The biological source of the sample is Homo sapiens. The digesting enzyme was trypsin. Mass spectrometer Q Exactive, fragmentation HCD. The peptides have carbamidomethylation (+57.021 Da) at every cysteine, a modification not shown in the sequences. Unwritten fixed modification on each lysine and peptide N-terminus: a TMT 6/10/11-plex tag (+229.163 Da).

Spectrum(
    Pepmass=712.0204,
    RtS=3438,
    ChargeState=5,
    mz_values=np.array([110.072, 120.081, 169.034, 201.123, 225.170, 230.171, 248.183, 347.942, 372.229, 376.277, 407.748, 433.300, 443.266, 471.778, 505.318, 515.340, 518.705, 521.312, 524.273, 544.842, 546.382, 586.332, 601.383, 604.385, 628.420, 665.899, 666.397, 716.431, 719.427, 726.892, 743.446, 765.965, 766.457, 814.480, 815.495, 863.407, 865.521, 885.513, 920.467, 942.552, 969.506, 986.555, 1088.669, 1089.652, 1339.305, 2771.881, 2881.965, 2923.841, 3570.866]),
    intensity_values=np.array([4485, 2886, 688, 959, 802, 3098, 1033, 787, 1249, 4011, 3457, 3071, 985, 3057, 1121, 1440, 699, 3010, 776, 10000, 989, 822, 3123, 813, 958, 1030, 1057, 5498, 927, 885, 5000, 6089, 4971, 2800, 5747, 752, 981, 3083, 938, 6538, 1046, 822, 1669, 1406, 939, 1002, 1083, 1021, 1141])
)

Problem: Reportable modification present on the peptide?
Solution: No, there is none to report.

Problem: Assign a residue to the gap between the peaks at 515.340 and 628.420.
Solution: Observed difference: 113.080. Matching residue: leucine or isoleucine (L/I). Residue mass: 113.084.

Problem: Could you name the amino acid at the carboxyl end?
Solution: Lysine, symbol K.

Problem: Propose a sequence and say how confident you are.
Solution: TALLDAAGVASLLTTAEVVVTEIPKEEK
Estimated probability: 0.99
Could also be: -

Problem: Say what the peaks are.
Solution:
- int SL, 201.12
- intact tag, 230.17
- y1, 376.28
- y2, 505.32
- b3, 515.34
- y5^2, 544.84
- y6^2, 601.38
- b4, 628.42
- y7^2, 665.90
- y7^2 iso1, 666.40
- y8^2, 716.43
- b5, 743.45
- y9^2, 765.97
- b6, 814.48
- y10^2, 815.50
- b7, 885.51
- b8, 942.55
- y5, 1088.67

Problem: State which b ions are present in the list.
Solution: b3, b4, b5, b6, b7 and b8.

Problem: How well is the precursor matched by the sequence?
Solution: With a calculated m/z of 712.0199, the error comes to +0.7 ppm.

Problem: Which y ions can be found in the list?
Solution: y1, y2, y5, y6, y7, y8, y9 and y10.

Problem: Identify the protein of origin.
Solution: 60 kDa heat shock protein, mitochondrial (HSPD1, P10809), residues 527 to 554.